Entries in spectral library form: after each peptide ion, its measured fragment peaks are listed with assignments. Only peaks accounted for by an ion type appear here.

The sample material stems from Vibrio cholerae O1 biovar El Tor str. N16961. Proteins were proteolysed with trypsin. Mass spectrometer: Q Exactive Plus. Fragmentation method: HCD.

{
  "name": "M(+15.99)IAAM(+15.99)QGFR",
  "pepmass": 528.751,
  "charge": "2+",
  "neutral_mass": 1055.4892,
  "peaks": [[120.080, 11, "imm F"], [175.118, 22, "y1"], [233.131, 100, "a2"], [261.125, 22, "b2"], [268.164, 9, "b3-CH4SO"], [332.162, 20, "b3"], [379.206, 10, "y3"], [507.265, 14, "y4"], [590.305, 9, "y5-CH4SO"], [654.299, 12, "y5"], [661.339, 35, "y6-CH4SO"], [725.337, 31, "y6"], [732.375, 98, "y7-CH4SO"], [796.373, 73, "y7"], [845.457, 11, "y8-CH4SO"]]
}
How sure: 99%

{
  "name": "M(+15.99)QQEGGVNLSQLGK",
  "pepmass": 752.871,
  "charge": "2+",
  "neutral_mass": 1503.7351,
  "peaks": [[101.071, 24, "imm Q"], [129.102, 45, "y1-H2O"], [130.086, 14, "y1-NH3"], [147.112, 25, "y1"], [204.133, 49, "y2"], [212.102, 18, "b2-CH4SO"], [259.073, 23, "b2-NH3"], [276.100, 82, "b2"], [317.217, 45, "y3"], [340.160, 17, "b3-CH4SO"], [404.159, 45, "b3"], [428.252, 12, "y4-NH3"], [445.276, 20, "y4"], [532.307, 57, "y5"], [533.201, 22, "b4"], [645.391, 25, "y6"], [759.432, 58, "y7"], [915.524, 31, "y9"], [972.542, 100, "y10"], [1083.572, 17, "y11-H2O"], [1101.588, 74, "y11"], [1212.619, 42, "y12-NH3"], [1229.638, 35, "y12"]]
}
How sure: 99%